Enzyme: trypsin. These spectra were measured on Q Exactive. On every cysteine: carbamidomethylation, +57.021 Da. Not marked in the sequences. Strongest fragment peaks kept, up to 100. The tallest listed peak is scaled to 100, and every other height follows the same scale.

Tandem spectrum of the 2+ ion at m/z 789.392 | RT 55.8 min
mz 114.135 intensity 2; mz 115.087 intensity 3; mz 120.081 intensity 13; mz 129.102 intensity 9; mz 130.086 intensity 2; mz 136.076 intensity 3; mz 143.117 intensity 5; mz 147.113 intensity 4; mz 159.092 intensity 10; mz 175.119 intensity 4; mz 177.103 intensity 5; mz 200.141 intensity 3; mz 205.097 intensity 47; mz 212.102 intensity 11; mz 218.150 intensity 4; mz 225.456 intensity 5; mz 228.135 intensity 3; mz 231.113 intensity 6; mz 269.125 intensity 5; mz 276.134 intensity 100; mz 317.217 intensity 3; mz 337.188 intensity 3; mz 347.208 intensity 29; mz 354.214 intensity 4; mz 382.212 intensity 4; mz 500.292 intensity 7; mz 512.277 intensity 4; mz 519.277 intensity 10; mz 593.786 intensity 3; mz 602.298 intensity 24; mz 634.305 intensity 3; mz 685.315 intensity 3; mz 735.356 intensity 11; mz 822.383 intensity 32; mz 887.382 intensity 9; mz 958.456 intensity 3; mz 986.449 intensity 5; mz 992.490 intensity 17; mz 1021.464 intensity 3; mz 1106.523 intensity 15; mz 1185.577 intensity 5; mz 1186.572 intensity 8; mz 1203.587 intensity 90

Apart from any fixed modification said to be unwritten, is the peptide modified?
No, none to report.

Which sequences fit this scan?
FGAVPNGLSTDSDVAK
Est. probability: 0.99

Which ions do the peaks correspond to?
[(120.081, "imm F"), (129.102, "y_1-H2O"), (130.086, "y_1-NH3"), (147.113, "y_1"), (177.103, "a_2"), (200.141, "y_2-H2O"), (205.097, "b_2"), (212.102, "int. PN"), (218.150, "y_2"), (228.135, "int. GAV"), (269.125, "int. PNG"), (276.134, "b_3"), (317.217, "y_3"), (519.277, "y_5"), (593.786, "y_12-NH3++"), (602.298, "y_12++"), (634.305, "y_6"), (735.356, "y_7"), (822.383, "y_8"), (992.490, "y_10"), (1106.523, "y_11"), (1185.577, "y_12-H2O"), (1203.587, "y_12")]

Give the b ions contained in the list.
b2 and b3.

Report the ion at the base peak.
m/z 276.134 is b_3: the first 3 residues (FGA), charge 1+.

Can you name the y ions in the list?
y1, y2, y3, y5, y6, y7, y8, y10, y11 and y12.

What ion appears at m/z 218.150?
mz=218.150; ion=y_2; description=the last 2 residues (AK), charge 1+